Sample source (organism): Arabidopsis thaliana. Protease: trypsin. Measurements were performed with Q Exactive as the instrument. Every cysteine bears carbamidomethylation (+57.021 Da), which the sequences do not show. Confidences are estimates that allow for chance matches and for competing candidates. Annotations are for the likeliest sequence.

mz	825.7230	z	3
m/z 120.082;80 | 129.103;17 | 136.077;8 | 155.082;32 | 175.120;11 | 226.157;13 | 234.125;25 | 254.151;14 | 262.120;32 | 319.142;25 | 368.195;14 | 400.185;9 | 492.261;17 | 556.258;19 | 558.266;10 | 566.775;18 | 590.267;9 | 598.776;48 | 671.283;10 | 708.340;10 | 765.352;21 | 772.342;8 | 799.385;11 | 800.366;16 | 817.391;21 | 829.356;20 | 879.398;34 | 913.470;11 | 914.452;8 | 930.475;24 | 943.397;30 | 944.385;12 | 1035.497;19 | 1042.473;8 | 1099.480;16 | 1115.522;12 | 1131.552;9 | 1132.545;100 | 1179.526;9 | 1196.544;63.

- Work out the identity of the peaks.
  y1+ +R 175.12
y4+ +YAM[Oxidation] 556.26
y5+ +D 671.28
y7+ +GT 829.36
y8+ +N 943.40
y9+ +V 1042.47
y11+ +PG 1196.54
y11++ 598.78
b2+ +NF 262.12
b3+ +G 319.14
b9+ 817.39
b10+ +I 930.48
y4-CH4SO+ 492.26
y6-CH4SO+ 708.34
y7-CH4SO+ 765.35
y8-CH4SO+ 879.40
y10-CH4SO+ 1035.50
y11-CH4SO+ 1132.55
y11-NH3+ 1179.53
y11-CH4SO++ 566.78
y11-NH3++ 590.27
b9-H2O+ 799.39
b9-NH3+ 800.37
b12-NH3+ 1131.55
a2+ 234.13
int(PG) 155.08
int(PGV) 254.15
int(PGVN) 368.20
Imm-F 120.08
Imm-Y 136.08

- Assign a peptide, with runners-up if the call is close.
  NFGVGADGVIFAMPGVNGTDYAM[Oxidation]R (prob. 99%)